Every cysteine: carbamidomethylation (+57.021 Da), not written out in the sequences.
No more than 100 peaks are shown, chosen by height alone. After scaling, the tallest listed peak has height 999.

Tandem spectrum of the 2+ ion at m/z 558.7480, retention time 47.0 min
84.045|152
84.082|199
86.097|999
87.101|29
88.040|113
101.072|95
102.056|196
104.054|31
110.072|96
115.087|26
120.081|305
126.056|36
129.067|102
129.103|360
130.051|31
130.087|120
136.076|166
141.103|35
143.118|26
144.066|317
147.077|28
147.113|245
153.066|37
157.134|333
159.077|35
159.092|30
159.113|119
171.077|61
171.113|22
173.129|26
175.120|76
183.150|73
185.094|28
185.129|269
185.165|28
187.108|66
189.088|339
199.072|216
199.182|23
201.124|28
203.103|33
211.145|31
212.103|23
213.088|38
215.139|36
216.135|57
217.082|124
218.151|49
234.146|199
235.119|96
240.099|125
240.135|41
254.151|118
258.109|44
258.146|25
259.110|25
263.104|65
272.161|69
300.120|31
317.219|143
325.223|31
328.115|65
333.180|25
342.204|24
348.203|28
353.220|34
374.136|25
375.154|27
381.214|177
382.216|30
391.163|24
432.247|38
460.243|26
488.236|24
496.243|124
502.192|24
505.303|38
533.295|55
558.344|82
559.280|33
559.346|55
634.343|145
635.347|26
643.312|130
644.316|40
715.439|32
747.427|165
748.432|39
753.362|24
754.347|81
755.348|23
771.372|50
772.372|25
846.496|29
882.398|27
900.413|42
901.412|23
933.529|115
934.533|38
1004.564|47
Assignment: DTEQFDFSK, probability 99%
Elemental formula: C49H69N11O19
Mass error: +3.9 ppm
Bond coverage: 7 of 8
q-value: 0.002
Precursor neutral mass: 1115.481 Da
Peaks accounted for: y1-18 129.103 | a2 189.088 | imm F 120.081 | y1 147.113 | b2-18 199.072 | y2 234.146 | imm K-17 84.082 | imm E 102.056 | y3 381.214 | imm E-18 84.045 | y5 643.312 | b2 217.082 | y4 496.243 | y1-17 130.087 | a1 88.040 | imm Q 101.072 | y6-17 754.347 | b3-18 328.115 | y2-18 216.135 | y6 771.372 | y7 900.413 | y5 13C 644.316 | y3 13C 382.216 | y7-18 882.398 | y6 13C 772.372 | int QFD 391.163 | y6-18 753.362 | y6-17 13C 755.348 | y7 13C 901.412

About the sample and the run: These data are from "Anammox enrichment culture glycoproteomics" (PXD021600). Species listed for the study: Candidatus Kuenenia stuttgartensis and Candidatus Brocadia sapporoensis. Sample details: material: enrichment culture biomass. Digestion of the proteins employed trypsin. Setup: Q Exactive, HCD.